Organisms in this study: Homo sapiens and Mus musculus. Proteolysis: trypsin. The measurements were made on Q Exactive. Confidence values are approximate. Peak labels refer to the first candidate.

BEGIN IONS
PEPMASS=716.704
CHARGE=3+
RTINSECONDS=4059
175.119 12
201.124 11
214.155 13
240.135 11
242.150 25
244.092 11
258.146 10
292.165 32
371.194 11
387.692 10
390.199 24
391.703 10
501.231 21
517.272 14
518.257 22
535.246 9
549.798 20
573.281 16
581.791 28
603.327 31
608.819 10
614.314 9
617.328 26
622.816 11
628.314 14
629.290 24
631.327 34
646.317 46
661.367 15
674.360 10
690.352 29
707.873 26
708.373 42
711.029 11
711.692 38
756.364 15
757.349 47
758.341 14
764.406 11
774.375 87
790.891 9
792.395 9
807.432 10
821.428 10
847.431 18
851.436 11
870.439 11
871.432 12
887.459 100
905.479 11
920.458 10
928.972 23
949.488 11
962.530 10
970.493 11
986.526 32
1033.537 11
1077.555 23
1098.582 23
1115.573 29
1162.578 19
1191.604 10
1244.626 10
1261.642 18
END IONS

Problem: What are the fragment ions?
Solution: {"y3": 390.199, "y4": 518.257, "y5": 646.317, "y6": 774.375, "y6^2": 387.692, "y7": 887.459, "y8": 986.526, "y9": 1115.573, "y13^2": 807.432, "y15^2": 928.972, "b2": 292.165, "b4": 535.246, "b6": 792.395, "b7": 905.479, "b8": 1033.537, "b8^2": 517.272, "b9": 1162.578, "b9^2": 581.791, "b10": 1261.642, "b10^2": 631.327, "y2-H2O": 258.146, "y4-NH3": 501.231, "y5-NH3": 629.290, "y6-H2O": 756.364, "y6-NH3": 757.349, "y7-NH3": 870.439, "y15-NH3^2": 920.458, "b9-NH3^2": 573.281, "b10-NH3": 1244.626, "b10-NH3^2": 622.816, "precursor-NH3^3": 711.029, "internal LQ-CO": 214.155, "internal LQ": 242.150, "internal NE": 244.092, "internal ELQ": 371.194}

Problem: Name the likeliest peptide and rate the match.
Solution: YKNEKELQEVIQQQNEK
ID confidence: 99%

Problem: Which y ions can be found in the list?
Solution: y3, y4, y5, y6, y7, y8, y9, y13 and y15.

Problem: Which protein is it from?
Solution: Sperm-associated antigen 5 (SPAG5, Q96R06, Homo sapiens), residues 1038 to 1054.

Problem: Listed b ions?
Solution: b2, b4, b6, b7, b8, b9 and b10.